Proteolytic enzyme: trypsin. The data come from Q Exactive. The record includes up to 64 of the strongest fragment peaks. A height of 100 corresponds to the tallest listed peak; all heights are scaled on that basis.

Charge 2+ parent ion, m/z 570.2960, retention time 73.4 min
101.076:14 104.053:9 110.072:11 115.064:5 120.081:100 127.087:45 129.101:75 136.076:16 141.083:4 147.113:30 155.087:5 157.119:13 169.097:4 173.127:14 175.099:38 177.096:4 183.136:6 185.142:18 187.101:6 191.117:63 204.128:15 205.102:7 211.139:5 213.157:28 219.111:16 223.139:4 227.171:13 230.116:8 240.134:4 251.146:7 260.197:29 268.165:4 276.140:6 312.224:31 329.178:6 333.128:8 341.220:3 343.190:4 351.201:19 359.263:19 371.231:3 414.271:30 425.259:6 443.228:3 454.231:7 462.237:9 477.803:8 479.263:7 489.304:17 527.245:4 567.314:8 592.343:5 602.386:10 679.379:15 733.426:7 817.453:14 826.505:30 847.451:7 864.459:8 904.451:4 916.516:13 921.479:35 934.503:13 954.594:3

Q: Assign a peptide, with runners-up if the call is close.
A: AFGGQSLQFGK (confidence 99%)

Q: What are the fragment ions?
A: 147.113 (y1), 351.201 (y3), 479.263 (y4), 592.343 (y5), 679.379 (y6), 864.459 (y8), 921.479 (y9), 219.111 (b2), 129.101 (y1-H2O), 462.237 (y4-NH3), 904.451 (y9-NH3), 191.117 (a2), 120.081 (F immonium)